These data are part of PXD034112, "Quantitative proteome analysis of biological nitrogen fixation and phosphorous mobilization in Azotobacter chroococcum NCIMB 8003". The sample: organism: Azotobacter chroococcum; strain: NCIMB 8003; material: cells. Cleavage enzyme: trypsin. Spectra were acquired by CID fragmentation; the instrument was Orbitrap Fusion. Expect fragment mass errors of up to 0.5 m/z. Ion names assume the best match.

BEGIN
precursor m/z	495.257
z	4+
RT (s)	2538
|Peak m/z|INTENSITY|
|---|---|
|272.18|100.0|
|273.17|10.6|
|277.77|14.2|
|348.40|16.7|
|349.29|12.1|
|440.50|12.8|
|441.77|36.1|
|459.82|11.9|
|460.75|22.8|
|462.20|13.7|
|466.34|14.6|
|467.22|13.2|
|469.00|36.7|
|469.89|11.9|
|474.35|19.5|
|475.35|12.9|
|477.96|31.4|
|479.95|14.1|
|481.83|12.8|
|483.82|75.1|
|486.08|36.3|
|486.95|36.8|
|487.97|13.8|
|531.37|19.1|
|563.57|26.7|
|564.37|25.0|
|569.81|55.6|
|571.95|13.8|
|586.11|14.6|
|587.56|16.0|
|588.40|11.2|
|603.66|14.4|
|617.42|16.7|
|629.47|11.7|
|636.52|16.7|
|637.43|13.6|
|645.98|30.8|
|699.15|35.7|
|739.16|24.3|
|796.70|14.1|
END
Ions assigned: 272.18 y(2) | 466.34 b(4)-17 or y(12)^3+ | 479.95 y(8)^2+ | 569.81 b(15)^3+ | 617.42 b(11)^2+ | 645.98 b(12)^2+ | 699.15 y(12)^2+ | 739.16 b(13)^2+
Potential peptides:
1. LKQLVDEGHVNGWDDPR: secure
Modified residues: none | Formula: C86H132N26O28 | Explained intensity: 31% | Cleavages seen: 6 of 16 | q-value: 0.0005